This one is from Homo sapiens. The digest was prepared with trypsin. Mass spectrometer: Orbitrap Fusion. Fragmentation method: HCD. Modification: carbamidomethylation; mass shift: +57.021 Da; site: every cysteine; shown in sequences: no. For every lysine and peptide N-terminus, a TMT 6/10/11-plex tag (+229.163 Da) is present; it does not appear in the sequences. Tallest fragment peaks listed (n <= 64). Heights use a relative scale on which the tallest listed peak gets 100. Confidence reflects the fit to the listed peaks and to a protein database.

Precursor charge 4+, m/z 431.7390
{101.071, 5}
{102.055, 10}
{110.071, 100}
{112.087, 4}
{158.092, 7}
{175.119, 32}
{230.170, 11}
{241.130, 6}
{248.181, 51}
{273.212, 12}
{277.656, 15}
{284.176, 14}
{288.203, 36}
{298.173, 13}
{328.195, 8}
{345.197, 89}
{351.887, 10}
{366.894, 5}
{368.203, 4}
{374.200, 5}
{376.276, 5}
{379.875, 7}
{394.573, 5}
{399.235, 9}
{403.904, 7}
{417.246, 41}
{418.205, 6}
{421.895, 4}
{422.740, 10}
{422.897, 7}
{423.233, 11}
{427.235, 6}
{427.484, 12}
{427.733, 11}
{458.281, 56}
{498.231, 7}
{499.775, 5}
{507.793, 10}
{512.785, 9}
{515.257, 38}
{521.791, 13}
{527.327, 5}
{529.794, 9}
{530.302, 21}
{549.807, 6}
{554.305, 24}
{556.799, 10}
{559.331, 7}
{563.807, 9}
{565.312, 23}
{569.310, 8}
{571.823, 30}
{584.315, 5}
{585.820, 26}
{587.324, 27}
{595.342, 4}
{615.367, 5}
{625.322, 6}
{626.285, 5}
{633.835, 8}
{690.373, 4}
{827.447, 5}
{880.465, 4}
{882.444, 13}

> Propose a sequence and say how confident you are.
DLETRPTQHELR
Probability: 99%

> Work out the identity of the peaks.
101.071 imm Q | 102.055 imm E | 110.071 imm H | 112.087 imm R-NH3 | 158.092 y1-NH3 | 175.119 y1 | 230.170 tag ion | 277.656 y4^2+ | 288.203 y2 | 345.197 b1 | 379.875 y9^3+ | 399.235 y3-H2O | 417.246 y3 | 422.740 b5^2+ | 427.235 parent-H2O^4+ | 427.484 parent-NH3^4+ | 427.733 parent-NH3^4+ M+1 | 458.281 b2 | 512.785 b7-H2O^2+ | 521.791 b7^2+ | 554.305 y4 | 559.331 a3 | 569.310 y9^2+ | 585.820 b8^2+ | 587.324 b3 | 625.322 y10-NH3^2+ | 633.835 y10^2+ | 690.373 y11^2+ | 827.447 b5-NH3 | 880.465 y7

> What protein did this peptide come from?
Centrosomal protein of 70 kDa (CEP70, Q8NHQ1), residues 286 to 297.

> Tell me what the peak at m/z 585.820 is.
The annotation at m/z 585.820 is b8^2+, which stands for the first 8 residues (DLETRPTQ), charge 2+.